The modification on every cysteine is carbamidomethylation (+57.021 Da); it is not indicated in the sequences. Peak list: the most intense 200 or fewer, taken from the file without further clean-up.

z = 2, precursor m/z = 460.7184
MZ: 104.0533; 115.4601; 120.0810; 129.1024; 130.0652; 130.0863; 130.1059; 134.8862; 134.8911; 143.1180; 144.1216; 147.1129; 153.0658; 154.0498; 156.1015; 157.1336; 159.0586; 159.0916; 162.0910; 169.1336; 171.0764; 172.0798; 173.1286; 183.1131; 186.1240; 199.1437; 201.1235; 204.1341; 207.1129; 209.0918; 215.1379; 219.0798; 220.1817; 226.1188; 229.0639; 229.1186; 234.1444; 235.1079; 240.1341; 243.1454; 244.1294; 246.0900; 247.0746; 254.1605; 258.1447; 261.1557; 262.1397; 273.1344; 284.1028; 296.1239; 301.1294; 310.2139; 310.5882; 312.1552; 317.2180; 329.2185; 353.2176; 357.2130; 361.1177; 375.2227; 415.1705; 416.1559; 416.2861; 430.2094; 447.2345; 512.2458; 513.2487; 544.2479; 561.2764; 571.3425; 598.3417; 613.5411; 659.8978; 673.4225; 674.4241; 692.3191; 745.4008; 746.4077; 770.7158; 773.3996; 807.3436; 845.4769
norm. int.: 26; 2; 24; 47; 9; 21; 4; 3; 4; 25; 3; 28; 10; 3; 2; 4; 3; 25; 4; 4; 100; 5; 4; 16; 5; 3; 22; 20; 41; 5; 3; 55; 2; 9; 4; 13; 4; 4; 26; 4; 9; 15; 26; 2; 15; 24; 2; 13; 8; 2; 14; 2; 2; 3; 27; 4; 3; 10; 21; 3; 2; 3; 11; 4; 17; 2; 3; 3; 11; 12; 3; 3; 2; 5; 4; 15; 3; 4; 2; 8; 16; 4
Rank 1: IDMNWNK
Chance of being right: 0.99
PTMs: none
Theoretical neutral mass: 919.4222 Da
Error: +0.1 ppm
Explained intensity: 33%
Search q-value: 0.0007
Species: Mus musculus
Residues the ladder does not order: none
Peak assignments: 104.0533 imm M | 129.1024 y1-H2O | 130.0863 y1-NH3 | 130.1059 y1-H2O isotope | 147.1129 y1 | 159.0916 imm W | 201.1235 a2 | 229.1186 b2 | 243.1454 y2-H2O | 244.1294 y2-NH3 | 261.1557 y2 | 361.1177 int DMN | 415.1705 int NWN | 430.2094 y3-NH3 | 447.2345 y3 | 544.2479 y4-NH3 | 561.2764 y4 | 692.3191 y5 | 807.3436 y6

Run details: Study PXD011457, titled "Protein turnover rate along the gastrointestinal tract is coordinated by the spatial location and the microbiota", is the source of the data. Sample from Mus musculus. Sample details: treatment: germ-free. Digestion: trypsin. Precursors were fragmented using HCD.